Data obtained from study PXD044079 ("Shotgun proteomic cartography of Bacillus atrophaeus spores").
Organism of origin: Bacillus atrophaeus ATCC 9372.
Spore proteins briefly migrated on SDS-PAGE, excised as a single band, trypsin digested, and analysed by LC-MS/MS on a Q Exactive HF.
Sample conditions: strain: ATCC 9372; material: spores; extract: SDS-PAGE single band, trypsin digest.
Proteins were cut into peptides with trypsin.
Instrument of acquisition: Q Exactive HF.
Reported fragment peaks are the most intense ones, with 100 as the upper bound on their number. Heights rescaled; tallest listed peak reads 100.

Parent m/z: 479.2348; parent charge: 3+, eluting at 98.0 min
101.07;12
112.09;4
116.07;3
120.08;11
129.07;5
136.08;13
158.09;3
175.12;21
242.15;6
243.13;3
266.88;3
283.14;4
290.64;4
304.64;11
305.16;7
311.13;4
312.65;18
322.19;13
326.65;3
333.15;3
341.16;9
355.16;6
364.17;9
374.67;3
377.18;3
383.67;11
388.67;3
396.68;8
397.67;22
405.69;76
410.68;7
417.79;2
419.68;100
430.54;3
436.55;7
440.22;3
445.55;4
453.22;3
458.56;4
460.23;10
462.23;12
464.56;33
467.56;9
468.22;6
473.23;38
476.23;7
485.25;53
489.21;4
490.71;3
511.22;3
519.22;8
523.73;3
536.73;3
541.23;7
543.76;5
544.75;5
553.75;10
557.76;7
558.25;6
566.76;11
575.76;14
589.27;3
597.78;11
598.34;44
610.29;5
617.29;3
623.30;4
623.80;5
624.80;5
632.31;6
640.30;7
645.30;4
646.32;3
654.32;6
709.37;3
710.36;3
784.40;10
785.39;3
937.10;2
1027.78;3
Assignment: GAILTGTGEIYFR, carrying a calcium ion in place of two protons (+37.947 Da) at an undetermined site
Confidence in the match: 0.90
Protein match: Oligopeptide ABC transporter (Binding lipoprotein) (BATR1942_03350, A0ABM5LUU7)
Position in protein: 528-540
Organism: Bacillus atrophaeus
Peaks accounted for: y1 +R = 175.12; y2 +F = 322.19; y3 +Y = 485.25; y3++ = 243.13; y4 +I = 598.34; y8++ = 490.71; y9++ +T = 541.23; y10++ +L = 597.78; y11++ +I = 654.32; y11+++ = 436.55; y12+++ +A = 460.23; b2 +GA = 129.07; b3 +I = 242.15; y1-NH3 = 158.09; y2-NH3 = 305.16; y3-NH3 = 468.22; y10-NH3++ = 589.27; y11-H2O++ = 645.30; a2 = 101.07; precursor-H2O+++ = 473.23; imm R-NH3 = 112.09; imm F = 120.08; imm Y = 136.08